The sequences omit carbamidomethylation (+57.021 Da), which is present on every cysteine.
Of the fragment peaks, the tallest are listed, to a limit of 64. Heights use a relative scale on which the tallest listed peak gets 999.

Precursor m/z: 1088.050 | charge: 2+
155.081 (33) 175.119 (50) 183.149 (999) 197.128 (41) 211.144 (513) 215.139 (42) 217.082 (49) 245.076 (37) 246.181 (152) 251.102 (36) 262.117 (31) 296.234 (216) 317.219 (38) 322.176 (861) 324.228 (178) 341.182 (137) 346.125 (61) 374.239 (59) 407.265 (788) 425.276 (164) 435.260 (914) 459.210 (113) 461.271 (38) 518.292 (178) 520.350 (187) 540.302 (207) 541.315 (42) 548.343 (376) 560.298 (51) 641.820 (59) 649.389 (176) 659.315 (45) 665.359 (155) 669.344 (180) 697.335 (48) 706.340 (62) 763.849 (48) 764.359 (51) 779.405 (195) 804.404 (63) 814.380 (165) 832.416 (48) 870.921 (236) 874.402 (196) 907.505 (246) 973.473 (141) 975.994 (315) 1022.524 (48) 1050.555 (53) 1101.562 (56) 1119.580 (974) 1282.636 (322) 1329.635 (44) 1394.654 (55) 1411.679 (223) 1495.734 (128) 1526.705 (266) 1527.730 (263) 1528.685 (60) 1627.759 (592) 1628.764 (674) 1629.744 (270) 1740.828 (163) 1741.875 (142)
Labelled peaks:
y2 +VK 246.181
y3 +A 317.219
y4 +G 374.239
y5 +S 461.271
y6 +G 518.292
y7 +F 665.359
y8 +N 779.405
y9 +K 907.505
y10 +D 1022.524
y11 +P 1119.580
y11++ 560.298
y12 +Y 1282.636
y12++ 641.820
y13 +E 1411.679
y13++ 706.340
y14 +D 1526.705
y14++ 763.849
y15 +T 1627.759
y15++ 814.380
y16 +I 1740.828
y16++ 870.921
y18++ +PI 975.994
b3 +(-17.03)-QIP 322.176
b4 +I 435.260
b5 +I 548.343
b6 +T 649.389
y11-H2O 1101.562
y13-NH3 1394.654
y13-H2O++ 697.335
a2 197.128
a4 407.265
a5 520.350
internal-IP-CO 183.149
internal-IP 211.144
internal-IT 215.139
internal-TD 217.082
internal-DE 245.076
internal-NF 262.117
internal-IPI 324.228
internal-PDK 341.182
internal-TDE 346.125
internal-PIIT 425.276
internal-ITDE 459.210
internal-PIITD 540.302
internal-PDKNFG 659.315
internal-PIITDE 669.344
y15 iso1 1628.764
ID: (-17.03)-QIPIITDEYPDKNFGSGAVK 99%
Mods: cyclisation to pyroglutamate on the N-terminus
Chemical formula: C99H151N23O32
Monoisotopic mass: 2174.0895 Da
Explained intensity: 86%
Bond coverage: 17 of 19
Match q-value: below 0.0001
Protein match: Valine--tRNA ligase (valS, Q5LP30)
Protein positions: 291-310
Protein's organism: Ruegeria pomeroyi

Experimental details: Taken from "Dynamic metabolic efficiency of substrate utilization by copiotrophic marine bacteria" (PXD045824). The study's record names Alteromonas macleodii and Ruegeria pomeroyi DSS-3. The protease here was trypsin. The peptides were measured on Orbitrap Fusion.